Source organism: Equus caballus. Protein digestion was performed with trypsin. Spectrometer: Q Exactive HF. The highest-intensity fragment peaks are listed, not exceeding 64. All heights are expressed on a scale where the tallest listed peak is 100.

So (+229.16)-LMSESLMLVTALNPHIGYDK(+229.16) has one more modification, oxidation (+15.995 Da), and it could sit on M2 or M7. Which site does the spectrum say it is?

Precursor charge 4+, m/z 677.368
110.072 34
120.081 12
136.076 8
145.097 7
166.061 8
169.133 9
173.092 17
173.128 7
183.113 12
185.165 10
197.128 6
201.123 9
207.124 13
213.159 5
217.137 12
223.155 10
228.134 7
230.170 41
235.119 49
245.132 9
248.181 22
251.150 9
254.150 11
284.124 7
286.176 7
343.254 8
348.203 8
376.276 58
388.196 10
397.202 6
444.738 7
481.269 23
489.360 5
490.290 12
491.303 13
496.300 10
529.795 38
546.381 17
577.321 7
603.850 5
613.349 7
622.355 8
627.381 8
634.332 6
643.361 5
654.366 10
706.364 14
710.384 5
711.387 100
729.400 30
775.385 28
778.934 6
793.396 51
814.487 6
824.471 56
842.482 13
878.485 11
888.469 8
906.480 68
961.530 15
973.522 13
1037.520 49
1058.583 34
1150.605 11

ion(s): b4 at 706.364, b5 at 793.396 and b6 at 906.480 | fits: M2 | does not fit: M7. The modified site is M2, giving (+229.16)-LM(+15.99)SESLMLVTALNPHIGYDK(+229.16).

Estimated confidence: high, 99%
Identified fragments: {"376.276": "y1", "491.303": "y2", "654.366": "y3", "711.387": "y4", "824.471": "y5", "961.530": "y6", "481.269": "y6^2", "1058.583": "y7", "529.795": "y7^2", "643.361": "y9^2", "729.400": "y11^2", "778.934": "y12^2", "343.254": "b1", "490.290": "b2", "577.321": "b3", "706.364": "b4", "793.396": "b5", "906.480": "b6", "1037.520": "b7", "1150.605": "b8", "775.385": "b5-18", "842.482": "b6-64", "888.469": "b6-18", "973.522": "b7-64", "878.485": "a6", "145.097": "int. TA-28", "173.092": "int. TA", "173.128": "int. SL-28", "183.113": "int. SL-18", "185.165": "int. LV-28", "201.123": "int. SL", "207.124": "int. PH-28", "213.159": "int. LV", "217.137": "int. LM-28", "223.155": "int. HI-28", "228.134": "int. LN", "235.119": "int. PH", "245.132": "int. LM", "251.150": "int. HI", "286.176": "int. TAL", "348.203": "int. PHI", "110.072": "Imm-H", "136.076": "Imm-Y", "230.170": "cleaved tag"}